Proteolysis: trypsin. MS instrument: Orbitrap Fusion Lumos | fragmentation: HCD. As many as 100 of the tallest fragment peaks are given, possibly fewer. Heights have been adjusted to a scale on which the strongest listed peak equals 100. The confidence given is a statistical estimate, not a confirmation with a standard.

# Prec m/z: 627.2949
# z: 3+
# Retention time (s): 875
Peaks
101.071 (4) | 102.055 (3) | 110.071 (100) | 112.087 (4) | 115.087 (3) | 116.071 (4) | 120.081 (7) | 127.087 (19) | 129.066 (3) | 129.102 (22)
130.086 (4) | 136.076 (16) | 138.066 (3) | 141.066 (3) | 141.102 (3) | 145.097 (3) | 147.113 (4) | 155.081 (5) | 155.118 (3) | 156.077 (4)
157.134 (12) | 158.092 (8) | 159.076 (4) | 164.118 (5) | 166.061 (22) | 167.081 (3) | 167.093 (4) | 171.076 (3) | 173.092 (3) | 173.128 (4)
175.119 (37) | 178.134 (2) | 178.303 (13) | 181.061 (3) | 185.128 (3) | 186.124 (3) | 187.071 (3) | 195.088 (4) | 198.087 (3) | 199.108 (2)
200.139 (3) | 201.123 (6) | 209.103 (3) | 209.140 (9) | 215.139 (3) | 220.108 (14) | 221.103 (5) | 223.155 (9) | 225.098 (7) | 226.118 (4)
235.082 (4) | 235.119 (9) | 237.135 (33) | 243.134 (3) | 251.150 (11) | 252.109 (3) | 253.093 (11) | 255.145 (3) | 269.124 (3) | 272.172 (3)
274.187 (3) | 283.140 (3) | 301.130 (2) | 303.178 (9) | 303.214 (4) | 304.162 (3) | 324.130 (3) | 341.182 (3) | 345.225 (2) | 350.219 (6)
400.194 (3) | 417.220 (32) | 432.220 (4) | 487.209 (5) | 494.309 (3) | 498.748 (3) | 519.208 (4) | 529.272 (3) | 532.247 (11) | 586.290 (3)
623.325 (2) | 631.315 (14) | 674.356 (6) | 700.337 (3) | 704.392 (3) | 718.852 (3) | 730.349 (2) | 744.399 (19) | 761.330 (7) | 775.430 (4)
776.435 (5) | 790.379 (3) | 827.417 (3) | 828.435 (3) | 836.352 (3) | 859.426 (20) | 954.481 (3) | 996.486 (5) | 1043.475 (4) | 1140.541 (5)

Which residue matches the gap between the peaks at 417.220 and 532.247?
The gap equals 115.027 and corresponds to aspartate (D), which has a residue mass of 115.027.

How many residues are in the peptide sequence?
Peptide length = 17 residues.

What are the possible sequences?
#1 VHLENM[Oxidation]GSHDIVDGNAR (0.99)

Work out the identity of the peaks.
y1 175.119, y4 417.220, y5 532.247, y6 631.315, y7 744.399, y8 859.426, y9 996.486, y9(2+) 498.748, y11 1140.541, b2 237.135, b3 350.219, y1-NH3 158.092, y4-NH3 400.194, a2 209.140, int(LE-CO) 215.139, int(HL-CO) 223.155, int(SH) 225.098, int(LE) 243.134, int(HL) 251.150, int(HD) 253.093, imm(E) 102.055, imm(H) 110.071, imm(R-NH3) 112.087

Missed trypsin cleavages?
No site was missed.

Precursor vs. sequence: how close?
The theoretical m/z is 627.2954, which gives an error of -0.7 ppm.

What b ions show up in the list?
b2 and b3.

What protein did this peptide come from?
Spectrin beta chain (O3P69_005118, A0AAW0UD94), residues 123 to 139; number of other genes with the same peptide: 1.